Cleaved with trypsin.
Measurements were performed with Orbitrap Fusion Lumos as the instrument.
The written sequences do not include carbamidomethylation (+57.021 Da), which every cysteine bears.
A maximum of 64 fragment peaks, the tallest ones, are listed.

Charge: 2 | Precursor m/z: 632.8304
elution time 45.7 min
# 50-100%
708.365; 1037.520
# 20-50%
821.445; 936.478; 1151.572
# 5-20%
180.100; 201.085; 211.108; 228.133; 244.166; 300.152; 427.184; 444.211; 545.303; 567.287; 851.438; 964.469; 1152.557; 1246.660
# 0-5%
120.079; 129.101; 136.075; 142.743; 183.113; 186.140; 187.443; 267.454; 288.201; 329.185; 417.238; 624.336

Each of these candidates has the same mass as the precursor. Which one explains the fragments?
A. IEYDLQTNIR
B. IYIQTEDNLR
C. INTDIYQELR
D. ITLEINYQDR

Answer C: INTDIYQELR.

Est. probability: 99%
Assigned peaks: 288.201 -> y2+ +LR; 417.238 -> y3+ +E; 545.303 -> y4+ +Q; 708.365 -> y5+ +Y; 821.445 -> y6+ +I; 936.478 -> y7+ +D; 1037.520 -> y8+ +T; 1151.572 -> y9+ +N; 228.133 -> b2+ +IN; 329.185 -> b3+ +T; 444.211 -> b4+ +D; 567.287 -> y9-H2O++; 211.108 -> b2-NH3+; 427.184 -> b4-NH3+; 136.075 -> immonium Y